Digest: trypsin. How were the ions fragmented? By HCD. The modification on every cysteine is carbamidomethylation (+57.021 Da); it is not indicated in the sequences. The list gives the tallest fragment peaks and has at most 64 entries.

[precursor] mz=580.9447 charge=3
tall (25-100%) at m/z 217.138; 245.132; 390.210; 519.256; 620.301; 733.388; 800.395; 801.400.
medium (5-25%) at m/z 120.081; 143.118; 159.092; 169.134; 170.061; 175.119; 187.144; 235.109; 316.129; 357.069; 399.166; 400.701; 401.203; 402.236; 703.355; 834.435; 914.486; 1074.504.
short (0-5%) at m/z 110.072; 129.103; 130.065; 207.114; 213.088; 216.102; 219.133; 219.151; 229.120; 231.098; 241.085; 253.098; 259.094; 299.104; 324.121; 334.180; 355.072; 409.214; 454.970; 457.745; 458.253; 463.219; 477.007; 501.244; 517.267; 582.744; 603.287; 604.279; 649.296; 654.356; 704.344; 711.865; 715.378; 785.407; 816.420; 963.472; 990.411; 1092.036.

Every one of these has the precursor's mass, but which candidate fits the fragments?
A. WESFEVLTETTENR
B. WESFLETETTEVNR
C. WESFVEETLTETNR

Best fit: C
Matched b and y ion counts: 5 for A, 3 for B and 9 for C.

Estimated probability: 99%
Identified fragments:
y1+: 175.119
y3+: 390.210
y4+: 519.256
y5+: 620.301
y6+: 733.388
y7+: 834.435
y8+: 963.472
b2+: 316.129
b5+: 649.296
y4-H2O+: 501.244
y6-H2O+: 715.378
y7-H2O+: 816.420
y9-H2O+: 1074.504
y12-H2O++: 704.344
b8-H2O+: 990.411
internal SF-CO: 207.114
internal ET-H2O: 213.088
internal VE: 229.120
internal ET: 231.098
internal SF: 235.109
internal EE-H2O: 241.085
internal EE: 259.094
internal SFV: 334.180
internal ESFV: 463.219
F immonium: 120.081
W immonium: 159.092